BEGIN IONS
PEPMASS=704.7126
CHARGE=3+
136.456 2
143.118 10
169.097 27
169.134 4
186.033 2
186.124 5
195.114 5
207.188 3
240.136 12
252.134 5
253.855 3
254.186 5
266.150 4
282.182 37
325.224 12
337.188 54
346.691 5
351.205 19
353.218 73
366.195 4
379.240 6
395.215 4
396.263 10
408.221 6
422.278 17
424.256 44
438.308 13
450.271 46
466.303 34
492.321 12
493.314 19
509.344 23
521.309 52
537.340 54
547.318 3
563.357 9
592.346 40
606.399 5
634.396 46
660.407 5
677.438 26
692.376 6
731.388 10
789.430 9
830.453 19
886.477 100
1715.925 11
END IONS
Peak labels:
m/z 692.376: y6
m/z 346.691: y6^2
m/z 789.430: y7 +P
m/z 395.215: y7^2
m/z 886.477: y8 +P
m/z 1715.925: y16
Top candidate: EPAVPVATPQHVPPPPPPER [low]
Precursor neutral mass: 2111.116 Da

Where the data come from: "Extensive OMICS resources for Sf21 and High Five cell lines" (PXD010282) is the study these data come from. Species listed for the study: Spodoptera frugiperda and Trichoplusia ni. Sample details: strain: High Five; material: cells; extract: tryptic peptides, high pH reversed-phase prefractionated; method: MaxQuant Andromeda peak list, HCD FTMS. Protease: trypsin. Fragments with a clear isotope pattern were recalculated as singly charged ions.